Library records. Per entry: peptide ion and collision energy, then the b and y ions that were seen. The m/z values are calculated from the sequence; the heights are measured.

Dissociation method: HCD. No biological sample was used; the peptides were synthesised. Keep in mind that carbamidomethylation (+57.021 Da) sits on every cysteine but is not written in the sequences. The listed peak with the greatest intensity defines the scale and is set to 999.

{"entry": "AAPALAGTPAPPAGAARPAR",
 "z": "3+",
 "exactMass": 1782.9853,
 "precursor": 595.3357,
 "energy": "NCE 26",
 "data": [[240.13, 60, "b3"], [311.17, 120, "b4"], [424.26, 180, "b5"], [482.28, 100, "y10²⁺"], [495.29, 160, "b6"], [517.80, 20, "y11²⁺"], [552.31, 30, "b7"], [566.32, 999, "y12²⁺"], [616.85, 200, "y13²⁺"], [645.36, 979, "y14²⁺"], [653.36, 70, "b8"], [680.88, 809, "y15²⁺"], [737.42, 250, "y16²⁺"], [772.94, 80, "y17²⁺"], [821.45, 70, "b10"]]}

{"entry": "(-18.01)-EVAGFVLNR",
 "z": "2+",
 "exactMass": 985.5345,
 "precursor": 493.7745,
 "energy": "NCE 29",
 "data": [[175.12, 70, "y1"], [211.11, 30, "b2"], [251.16, 20, "y4²⁺"], [282.14, 320, "b3"], [289.16, 220, "y2"], [324.70, 80, "y5²⁺"], [339.17, 509, "b4"], [353.21, 10, "y6²⁺"], [388.72, 30, "y7²⁺"], [402.25, 839, "y3"], [486.23, 240, "b5"], [501.31, 999, "y4"], [585.30, 50, "b6"], [648.38, 230, "y5"], [705.40, 310, "y6"], [776.44, 90, "y7"]]}

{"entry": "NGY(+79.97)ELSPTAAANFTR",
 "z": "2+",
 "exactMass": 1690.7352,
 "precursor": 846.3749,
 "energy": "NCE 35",
 "data": [[172.07, 90, "b2"], [175.12, 80, "y1"], [415.10, 190, "b3"], [537.28, 70, "y4"], [544.14, 180, "b4"], [608.32, 60, "y5"], [679.35, 110, "y6"], [750.39, 90, "y7"], [851.44, 40, "y8"], [948.49, 999, "y9"], [1035.52, 490, "y10"], [1148.61, 200, "y11"], [1277.65, 110, "y12"]]}

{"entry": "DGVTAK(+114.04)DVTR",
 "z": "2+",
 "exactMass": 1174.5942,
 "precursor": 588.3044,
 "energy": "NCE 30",
 "data": [[173.06, 80, "b2"], [175.12, 70, "y1"], [272.12, 220, "b3"], [276.17, 100, "y2"], [366.70, 70, "y5²⁺"], [373.17, 140, "b4"], [375.24, 110, "y3"], [402.22, 100, "y6²⁺"], [444.21, 20, "b5"], [452.75, 549, "y7²⁺"], [490.26, 250, "y4"], [502.28, 90, "y8²⁺"], [530.79, 60, "y9²⁺"], [686.35, 40, "b6"], [732.40, 410, "y5"], [801.37, 20, "b7"], [803.44, 529, "y6"], [900.44, 10, "b8"], [904.48, 999, "y7"], [1003.55, 20, "y8"]]}

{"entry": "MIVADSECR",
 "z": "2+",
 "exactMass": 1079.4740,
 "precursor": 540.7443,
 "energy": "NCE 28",
 "data": [[175.12, 20, "y1"], [245.13, 460, "b2"], [335.15, 50, "y2"], [344.20, 90, "b3"], [418.68, 50, "y7²⁺"], [464.19, 20, "y3"], [551.22, 160, "y4"], [666.25, 260, "y5"], [737.29, 549, "y6"], [836.36, 999, "y7"], [949.44, 70, "y8"]]}

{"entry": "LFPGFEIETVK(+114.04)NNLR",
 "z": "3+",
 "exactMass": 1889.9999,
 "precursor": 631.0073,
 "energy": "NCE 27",
 "data": [[175.12, 50, "y1"], [261.16, 200, "b2"], [379.72, 60, "y5²⁺"], [402.25, 30, "y3"], [429.25, 40, "y6²⁺"], [479.78, 30, "y7²⁺"], [516.29, 110, "y4"], [544.30, 649, "y8²⁺"], [665.36, 20, "y10²⁺"], [738.89, 30, "y11²⁺"], [758.43, 190, "y5"], [767.40, 60, "y12²⁺"], [815.93, 999, "y13²⁺"], [857.50, 40, "y6"], [889.47, 40, "y14²⁺"], [958.54, 70, "y7"], [1087.59, 100, "y8"], [1200.67, 40, "y9"]]}

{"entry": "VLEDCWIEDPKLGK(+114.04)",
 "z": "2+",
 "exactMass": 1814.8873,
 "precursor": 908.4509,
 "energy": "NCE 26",
 "data": [[213.16, 130, "b2"], [261.16, 70, "y1"], [318.18, 110, "y2"], [342.20, 30, "b3"], [431.26, 80, "y3"], [457.23, 70, "b4"], [559.36, 30, "y4"], [617.26, 70, "b5"], [656.41, 999, "y5"], [680.34, 40, "y10²⁺"], [737.85, 40, "y11²⁺"], [771.44, 210, "y6"], [802.37, 130, "y12²⁺"], [803.34, 200, "b6"], [858.92, 70, "y13²⁺"], [900.48, 410, "y7"], [916.42, 140, "b7"], [1013.56, 350, "y8"], [1045.47, 60, "b8"], [1160.49, 200, "b9"], [1199.64, 200, "y9"], [1359.67, 80, "y10"], [1474.70, 80, "y11"], [1498.72, 40, "b12"], [1555.75, 30, "b13"], [1603.74, 40, "y12"]]}